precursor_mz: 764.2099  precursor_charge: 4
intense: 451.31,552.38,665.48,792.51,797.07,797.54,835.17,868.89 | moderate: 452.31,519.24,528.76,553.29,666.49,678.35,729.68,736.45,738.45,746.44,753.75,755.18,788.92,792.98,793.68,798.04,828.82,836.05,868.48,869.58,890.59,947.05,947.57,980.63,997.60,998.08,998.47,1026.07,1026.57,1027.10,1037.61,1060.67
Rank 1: (tmtpro)-YNADVLGGGK(tmtpro)PVLTGPQIITK(tmtpro)
Probability correct: 0.99
Could also be: -
Formula: C121[13C]21H236N28[15N]6O38
Calculated mass: 3052.8106 Da
Explained intensity: 40%
Bond coverage: 8 of 20
Taxon: Streptomyces formicae
Neutral mass: 3052.810 Da
Stretches of unproven order: Y1-K10, P11-V12, P16-I18
What each peak is: y1 451.31 | y2 552.38 | y3 665.48 | y7 1060.67 | y11^2 736.45 | b10^2 792.51 | b12^2 890.59 | b13^2 947.05 | b14^2 998.08 | b15^2 1026.57 | b6 or y13^2 980.63 | b7 or y15^2 1037.61 | y1 13C 452.31 | y2 13C 553.29 | y3 13C 666.49

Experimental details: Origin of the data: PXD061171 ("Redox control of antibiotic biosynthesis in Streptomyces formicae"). The sample material stems from Streptomyces formicae. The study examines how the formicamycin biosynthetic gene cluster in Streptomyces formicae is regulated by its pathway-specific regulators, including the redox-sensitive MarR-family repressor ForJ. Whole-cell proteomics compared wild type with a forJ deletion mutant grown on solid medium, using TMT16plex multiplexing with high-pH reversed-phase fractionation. The sample: material: whole-cell biomass; medium: SFM agar; time: 5 days growth. Protease: trypsin. Which instrument and fragmentation? Orbitrap Eclipse and CID. Low-resolution MS/MS; allow 0.5 m/z on fragment masses.